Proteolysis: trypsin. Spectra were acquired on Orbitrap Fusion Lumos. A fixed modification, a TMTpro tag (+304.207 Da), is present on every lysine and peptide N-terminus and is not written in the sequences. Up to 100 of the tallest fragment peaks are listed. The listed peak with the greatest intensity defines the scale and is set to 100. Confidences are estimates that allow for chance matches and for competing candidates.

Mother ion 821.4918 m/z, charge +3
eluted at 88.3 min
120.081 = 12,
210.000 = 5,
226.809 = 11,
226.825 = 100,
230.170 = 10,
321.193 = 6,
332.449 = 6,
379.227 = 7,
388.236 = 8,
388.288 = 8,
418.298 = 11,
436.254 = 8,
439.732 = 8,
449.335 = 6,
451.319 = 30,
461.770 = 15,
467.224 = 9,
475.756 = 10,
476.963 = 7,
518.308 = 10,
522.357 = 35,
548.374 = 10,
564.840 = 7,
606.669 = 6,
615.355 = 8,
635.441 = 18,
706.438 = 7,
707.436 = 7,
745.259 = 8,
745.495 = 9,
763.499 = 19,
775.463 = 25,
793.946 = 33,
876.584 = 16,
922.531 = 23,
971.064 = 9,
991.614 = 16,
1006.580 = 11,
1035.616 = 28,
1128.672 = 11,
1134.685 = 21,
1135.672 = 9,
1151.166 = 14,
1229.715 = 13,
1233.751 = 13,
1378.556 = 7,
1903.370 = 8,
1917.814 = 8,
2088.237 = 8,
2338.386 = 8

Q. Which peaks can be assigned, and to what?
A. 120.081 = imm(F), 418.298 = b1, 451.319 = y1, 467.224 = internal THDL, 522.357 = y2, 564.840 = y7++, 635.441 = y3, 763.499 = y4, 775.463 = b5, 793.946 = b12++, 876.584 = y5, 922.531 = b6, 971.064 = b15++, 991.614 = y6, 1006.580 = b16++, 1035.616 = b7, 1128.672 = y7, 1134.685 = b8, 1229.715 = y8, 1233.751 = b9

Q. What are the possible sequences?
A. LQGTAFLVVTHDLQLAK
Match confidence: near certain